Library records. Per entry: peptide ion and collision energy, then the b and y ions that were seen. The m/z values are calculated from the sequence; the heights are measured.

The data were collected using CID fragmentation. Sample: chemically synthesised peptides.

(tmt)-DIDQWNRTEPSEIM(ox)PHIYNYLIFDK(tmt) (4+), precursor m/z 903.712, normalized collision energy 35
345.197 0.050 "b1"
376.276 0.440 "y1"
432.773 0.020 "y5^2+"
458.281 0.040 "b2"
491.303 0.140 "y2"
514.305 0.020 "y6^2+"
551.306 0.010 "y11^3+"
571.326 0.030 "y7^2+"
573.308 0.390 "b3"
579.299 0.050 "b7^2+"
600.318 0.020 "y12^3+"
629.823 0.050 "b8^2+"
638.371 0.670 "y3"
652.858 0.040 "y8^2+"
681.027 0.030 "y14^3+"
694.344 0.370 "b9^2+"
701.367 0.120 "b4"
709.400 0.040 "y9^2+"
732.351 0.510 "b16^3+"
742.870 0.100 "b10^2+"
751.455 0.640 "y4"
770.046 0.420 "b17^3+"
777.930 0.070 "y10^2+"
785.403 0.060 "y17^3+"
786.386 0.110 "b11^2+"
819.085 0.100 "y18^3+"
824.400 0.290 "b18^3+"
826.456 0.170 "y11^2+"
850.908 0.440 "b12^2+"
862.415 0.610 "b19^3+"
864.539 0.520 "y5"
871.119 0.170 "y19^3+"
887.446 0.060 "b5"
907.450 0.420 "b13^2+"
909.133 0.060 "y20^3+"
916.769 0.650 "b20^3+"
954.464 0.300 "b21^3+"
956.516 0.060 "y13^2+"
971.160 0.170 "y21^3+"
980.967 1.000 "b14^2+"
992.158 0.490 "b22^3+"
1001.489 0.030 "b6"
1013.846 0.500 "y22^3+"
1021.037 0.040 "y14^2+"
1027.603 0.240 "y6"
1029.494 0.080 "b15^2+"
1041.181 0.200 "b23^3+"
1052.188 0.050 "y23^3+"
1064.553 0.030 "y15^2+"
1079.524 0.330 "b24^3+"
1089.883 0.070 "y24^3+"
1098.023 0.090 "b16^2+"
1113.079 0.100 "y16^2+"
1141.646 0.260 "y7"
1154.565 0.060 "b17^2+"
1157.590 0.020 "b7"
1177.601 0.020 "y17^2+"
1228.125 0.020 "y18^2+"
1236.097 0.030 "b18^2+"
1258.638 0.030 "b8"
1293.118 0.020 "b19^2+"
1304.709 0.380 "y8"
1306.175 0.210 "y19^2+"
1374.650 0.020 "b20^2+"
1387.680 0.040 "b9"
1417.793 0.070 "y9"
1431.192 0.030 "b21^2+"
1456.236 0.010 "y21^2+"
1554.852 0.010 "y10"
1577.779 0.020 "y23^2+"
1634.321 0.010 "y24^2+"
1651.905 0.060 "y11"

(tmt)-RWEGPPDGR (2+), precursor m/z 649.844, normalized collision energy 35
232.140 0.460 "y2"
347.167 0.010 "y3"
386.271 0.080 "b1"
428.237 0.020 "b5^2+"
444.220 0.020 "y4"
476.764 0.020 "b6^2+"
534.277 0.230 "b7^2+"
541.273 0.050 "y5"
562.788 0.090 "b8^2+"
572.351 0.450 "b2"
598.294 0.330 "y6"
701.393 0.330 "b3"
727.337 0.030 "y7"
758.415 0.050 "b4"
855.467 0.010 "b5"
913.416 0.110 "y8"
1067.547 1.000 "b7"
1124.569 0.060 "b8"

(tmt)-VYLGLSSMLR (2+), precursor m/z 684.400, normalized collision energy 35
288.203 0.022 "y2"
329.239 0.478 "b1"
419.243 0.033 "y3"
492.302 0.411 "b2"
506.276 0.067 "y4"
593.308 0.100 "y5"
605.386 0.444 "b3"
662.407 0.511 "b4"
706.392 0.089 "y6"
763.413 0.567 "y7"
775.492 0.233 "b5"
862.524 0.167 "b6"
876.497 0.333 "y8"
949.556 0.178 "b7"
1039.560 1.000 "y9"
1080.596 0.200 "b8"
1193.680 0.278 "b9"

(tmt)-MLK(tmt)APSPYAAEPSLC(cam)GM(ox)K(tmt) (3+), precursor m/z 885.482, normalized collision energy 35
361.211 0.013 "b1"
376.276 0.039 "y1"
416.280 0.026 "b3^2+"
451.799 0.039 "b4^2+"
474.295 0.013 "b2"
500.325 0.013 "b5^2+"
519.270 0.130 "y7^2+"
543.841 0.117 "b6^2+"
580.333 0.052 "y3"
673.899 0.195 "b8^2+"
709.418 0.234 "b9^2+"
740.363 0.065 "y4"
744.936 0.286 "b10^2+"
784.886 0.065 "y12^2+"
809.457 1.000 "b11^2+"
831.553 0.065 "b3"
853.447 0.104 "y5"
857.984 0.169 "b12^2+"
901.500 0.052 "b13^2+"
902.590 0.065 "b4"
940.479 0.039 "y6"
958.042 0.065 "b14^2+"
1037.532 0.493 "y7"
1038.057 0.143 "b15^2+"
1066.568 0.013 "b16^2+"
1086.675 0.065 "b6"
1091.076 0.026 "y16^2+"
1140.086 0.013 "b17^2+"
1147.618 0.039 "y17^2+"
1166.575 0.052 "y8"
1237.612 0.052 "y9"
1308.649 0.026 "y10"
1346.791 0.013 "b8"
1417.828 0.013 "b9"
1488.865 0.026 "b10"
1568.765 0.026 "y12"
1617.907 0.104 "b11"

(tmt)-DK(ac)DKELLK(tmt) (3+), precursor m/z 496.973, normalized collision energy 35
188.642 0.010 "y1^2+"
245.184 0.010 "y2^2+"
301.726 0.010 "y3^2+"
345.197 0.010 "b1"
366.247 0.010 "y4^2+"
376.276 0.880 "y1"
379.716 0.300 "b4^2+"
430.294 0.040 "y5^2+"
444.237 0.520 "b5^2+"
487.808 0.160 "y6^2+"
489.360 1.000 "y2"
500.779 0.040 "b6^2+"
557.321 0.860 "b7^2+"
572.861 0.020 "y7^2+"
602.444 0.800 "y3"
630.330 0.020 "b3"
731.486 0.110 "y4"
758.425 0.030 "b4"
887.467 0.020 "b5"

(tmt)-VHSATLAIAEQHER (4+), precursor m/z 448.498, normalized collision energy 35
175.119 0.137 "y1"
221.114 0.078 "y3^2+"
233.652 0.255 "b2^2+"
277.168 0.412 "b3^2+"
285.143 0.157 "y4^2+"
304.162 0.549 "y2"
312.687 0.235 "b4^2+"
329.239 0.137 "b1"
349.664 0.059 "y5^2+"
356.193 0.039 "y9^3+"
363.211 0.177 "b5^2+"
385.183 0.314 "y6^2+"
389.875 0.039 "y10^3+"
413.554 0.020 "y11^3+"
419.753 0.157 "b6^2+"
441.220 0.431 "y3"
442.565 0.177 "y12^3+"
455.271 0.235 "b7^2+"
466.298 0.274 "b2"
477.244 0.412 "y8^2+"
488.251 0.020 "y13^3+"
496.610 0.078 "b12^3+"
511.813 0.294 "b8^2+"
533.786 0.451 "y9^2+"
539.625 0.274 "b13^3+"
547.332 0.216 "b9^2+"
553.330 0.059 "b3"
569.279 0.216 "y4"
584.309 1.000 "y10^2+"
611.853 0.118 "b10^2+"
619.828 0.216 "y11^2+"
624.367 0.059 "b4"
663.344 0.235 "y12^2+"
698.322 0.157 "y5"
725.414 0.020 "b5"
769.359 0.196 "y6"
882.443 0.020 "y7"
953.480 0.020 "y8"

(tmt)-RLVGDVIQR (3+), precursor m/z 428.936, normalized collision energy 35
175.119 0.090 "y1"
193.639 0.050 "b1^2+"
250.181 0.020 "b2^2+"
299.716 0.010 "b3^2+"
303.178 0.060 "y2"
328.226 0.030 "b4^2+"
344.193 0.020 "y6^2+"
386.271 1.000 "b1"
416.262 0.100 "y3"
435.274 0.200 "b6^2+"
491.816 0.150 "b7^2+"
515.330 0.330 "y4"
555.845 0.150 "b8^2+"
630.357 0.030 "y5"
687.378 0.080 "y6"
770.472 0.020 "b5"
786.447 0.020 "y7"
869.541 0.040 "b6"
982.625 0.020 "b7"

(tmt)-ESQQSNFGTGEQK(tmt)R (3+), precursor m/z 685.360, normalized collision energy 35
266.692 0.030 "y2^2+"
330.721 0.190 "y3^2+"
359.213 0.280 "b1"
423.753 0.040 "y5^2+"
446.245 0.130 "b2"
474.277 0.130 "y6^2+"
502.788 0.200 "y7^2+"
532.377 0.070 "y2"
574.303 0.240 "b3"
576.322 0.170 "y8^2+"
660.435 0.210 "y3"
676.860 0.830 "y10^2+"
702.362 0.180 "b4"
740.889 0.160 "y11^2+"
789.478 0.150 "y4"
804.918 0.090 "y12^2+"
846.500 0.100 "y5"
848.434 1.000 "y13^2+"
903.437 0.290 "b6"
940.481 0.830 "b13^2+"
947.547 0.100 "y6"
1004.569 0.140 "y7"
1050.505 0.120 "b7"
1107.527 0.050 "b8"
1151.637 0.040 "y8"
1208.574 0.050 "b9"
1265.680 0.020 "y9"
1352.712 0.020 "y10"
1394.639 0.150 "b11"
1480.771 0.010 "y11"
1522.697 0.030 "b12"

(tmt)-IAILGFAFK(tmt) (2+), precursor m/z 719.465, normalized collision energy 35
343.254 0.290 "b1"
376.276 0.220 "y1"
414.291 0.360 "b2"
456.281 0.010 "y6^2+"
523.344 0.310 "y2"
527.375 0.660 "b3"
594.381 0.270 "y3"
640.460 0.670 "b4"
697.481 0.260 "b5"
741.450 0.160 "y4"
798.471 1.000 "y5"
844.549 0.200 "b6"
911.555 0.730 "y6"
915.586 0.270 "b7"
1024.639 0.280 "y7"
1062.655 0.150 "b8"
1095.676 0.580 "y8"